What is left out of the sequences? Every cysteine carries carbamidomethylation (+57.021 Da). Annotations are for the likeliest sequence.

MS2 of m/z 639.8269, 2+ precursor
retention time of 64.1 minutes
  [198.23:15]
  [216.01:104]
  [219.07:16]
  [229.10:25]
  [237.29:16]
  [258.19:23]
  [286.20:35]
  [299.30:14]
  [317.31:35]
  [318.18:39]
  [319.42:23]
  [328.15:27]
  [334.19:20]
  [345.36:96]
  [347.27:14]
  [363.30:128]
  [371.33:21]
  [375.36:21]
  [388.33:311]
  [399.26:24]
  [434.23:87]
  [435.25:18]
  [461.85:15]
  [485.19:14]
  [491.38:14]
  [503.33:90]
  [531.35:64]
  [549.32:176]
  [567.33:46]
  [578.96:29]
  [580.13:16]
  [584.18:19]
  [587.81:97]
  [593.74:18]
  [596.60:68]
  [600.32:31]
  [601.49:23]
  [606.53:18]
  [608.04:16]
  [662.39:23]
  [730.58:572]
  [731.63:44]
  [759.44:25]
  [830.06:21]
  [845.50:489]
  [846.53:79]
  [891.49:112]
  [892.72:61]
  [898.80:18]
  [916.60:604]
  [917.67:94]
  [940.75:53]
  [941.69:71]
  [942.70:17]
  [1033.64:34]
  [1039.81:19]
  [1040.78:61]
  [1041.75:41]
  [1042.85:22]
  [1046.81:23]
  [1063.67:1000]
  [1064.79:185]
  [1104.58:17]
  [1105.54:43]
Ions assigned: y3 at 317.31, y4 at 388.33, y5 at 503.33, y7 at 730.58, y8 at 845.50, y9 at 916.60, y10 at 1063.67, y11(2+) at 596.60, b3 at 363.30, b4 at 434.23, b5 at 549.32, b6 at 662.39, b8 at 891.49, b10 at 1033.64, b11 at 1104.58, y4-17 at 371.33, y6-17 at 600.32, b2-18 at 198.23, b3-18 at 345.36, b5-18 at 531.35, b7-17 at 759.44, b4 13C at 435.25, y7 13C at 731.63, y8 13C at 846.53, y9 13C at 917.67, y10 13C at 1064.79
Interpretation: SKFADLNDAAAR
Certainty: 99%
Also possible: -
Modified residues: none
Monoisotopic mass: 1277.6364 Da
Cleavages seen: 11 of 11
Protein: Glial fibrillary acidic protein (GFAP, Q28115)
Position in protein: 255-266
Precursor neutral mass: 1277.639 Da
Order not fixed by the main ion series: none

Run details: The origin of the sample is Bos taurus. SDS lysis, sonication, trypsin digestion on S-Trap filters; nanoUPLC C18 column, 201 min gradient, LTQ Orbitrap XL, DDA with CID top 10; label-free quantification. Conditions of this sample: material: brain cortex; health: healthy; treatment: aged (16-24 years). Protease used: trypsin. Fragmented using CID. Low-resolution MS/MS; allow 0.5 m/z on fragment masses.